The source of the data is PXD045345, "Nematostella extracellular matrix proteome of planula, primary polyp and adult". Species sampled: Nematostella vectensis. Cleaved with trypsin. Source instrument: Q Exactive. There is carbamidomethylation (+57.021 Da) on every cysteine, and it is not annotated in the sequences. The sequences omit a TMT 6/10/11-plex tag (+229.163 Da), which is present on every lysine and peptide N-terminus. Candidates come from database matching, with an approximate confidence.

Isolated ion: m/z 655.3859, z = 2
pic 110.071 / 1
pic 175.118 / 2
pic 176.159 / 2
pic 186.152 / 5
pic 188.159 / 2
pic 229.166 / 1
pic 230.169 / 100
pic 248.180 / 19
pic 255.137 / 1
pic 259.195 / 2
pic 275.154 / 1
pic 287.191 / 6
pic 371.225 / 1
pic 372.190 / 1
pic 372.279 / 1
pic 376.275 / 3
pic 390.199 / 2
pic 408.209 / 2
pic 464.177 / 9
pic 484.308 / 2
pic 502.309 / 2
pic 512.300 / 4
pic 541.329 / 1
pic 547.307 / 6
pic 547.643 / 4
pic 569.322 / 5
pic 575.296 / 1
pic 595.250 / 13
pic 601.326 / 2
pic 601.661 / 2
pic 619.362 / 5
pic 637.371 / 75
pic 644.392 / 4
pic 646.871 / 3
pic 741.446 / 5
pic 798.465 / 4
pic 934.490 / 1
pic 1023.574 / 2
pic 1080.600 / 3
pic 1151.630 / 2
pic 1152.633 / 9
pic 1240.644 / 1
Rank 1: GPQGPPGNK, probability 90%
Modifications: only the fixed ones | Elemental formula: C52[13C]8H98N14[15N]2O16 | Precursor error: +1.3 ppm | Bond coverage: 5 of 8 | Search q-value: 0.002 | From protein: Uncharacterized protein (NEMVEDRAFT_v1g243898, A7SA48) | Order not shown by the fragments: P2-Q3, P6-N8
Ions assigned: 230.169 (intact tag), 259.195 (a1), 287.191 (b1), 371.225 (y5(2+)), 376.275 (y1), 484.308 (a3), 512.300 (b3), 541.329 (a4), 569.322 (b4), 644.392 (y4), 646.871 (precursor-NH3(2+)), 741.446 (y5), 798.465 (y6), 934.490 (b8), 1023.574 (y8)